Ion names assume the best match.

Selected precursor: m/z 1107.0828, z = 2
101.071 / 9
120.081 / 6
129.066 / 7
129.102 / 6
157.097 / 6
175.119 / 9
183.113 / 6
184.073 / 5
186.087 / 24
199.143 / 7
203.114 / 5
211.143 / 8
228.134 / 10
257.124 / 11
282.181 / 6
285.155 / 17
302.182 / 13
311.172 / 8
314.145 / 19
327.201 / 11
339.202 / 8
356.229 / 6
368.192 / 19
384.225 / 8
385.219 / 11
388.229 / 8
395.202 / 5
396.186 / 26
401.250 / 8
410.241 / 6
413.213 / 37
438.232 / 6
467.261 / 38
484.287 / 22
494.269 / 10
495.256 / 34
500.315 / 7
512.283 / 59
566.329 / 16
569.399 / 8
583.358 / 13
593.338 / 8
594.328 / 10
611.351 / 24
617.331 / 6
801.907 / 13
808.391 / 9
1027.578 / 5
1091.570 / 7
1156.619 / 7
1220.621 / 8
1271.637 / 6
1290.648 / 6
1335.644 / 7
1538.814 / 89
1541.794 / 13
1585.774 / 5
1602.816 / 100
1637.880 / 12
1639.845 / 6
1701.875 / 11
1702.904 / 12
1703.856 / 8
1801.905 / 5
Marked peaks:
mz,ion
101.071,imm(Q)
129.066,int. GA
129.102,a2
157.097,b2
175.119,y1
186.087,int. GQ
199.143,int. VV
228.134,b3
257.124,int. AGQ
285.155,b4
314.145,int. GAGQ
327.201,int. QVV
384.225,int. GQVV
385.219,a5
388.229,y4
395.202,b5-H2O
396.186,b5-NH3
413.213,b5
484.287,a6
494.269,b6-H2O
495.256,b6-NH3
512.283,b6
583.358,a7
593.338,b7-H2O
594.328,b7-NH3
611.351,b7
801.907,y16++
808.391,y8
1091.570,y11
1220.621,y12
1335.644,y13
1538.814,y16-CH4SO
1585.774,y16-NH3
1602.816,y16
1637.880,y17-CH4SO
1701.875,y17
Candidates: {"VGAGQVVPGLDEGLLTM[Oxidation]ATGGVR": 0.99}
Modified residues: oxidation on M17 | Matched intensity: 72% | Backbone bonds with an ion: 12 of 22 | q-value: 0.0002 | From protein: peptidylprolyl isomerase (D9Q98_002957, A0A9D4YZL8) | Species: Chlorella vulgaris | Observed mass: 2212.151 Da

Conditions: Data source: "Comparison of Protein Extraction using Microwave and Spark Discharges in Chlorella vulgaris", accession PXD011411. The origin of the sample is Chlorella vulgaris. Recorded for this sample: material: whole cells; treatment: spark discharge; extract: pellet; time: directly processed. Proteolysis was carried out with trypsin. The fragmentation method was HCD, and the measurements were made on Q Exactive.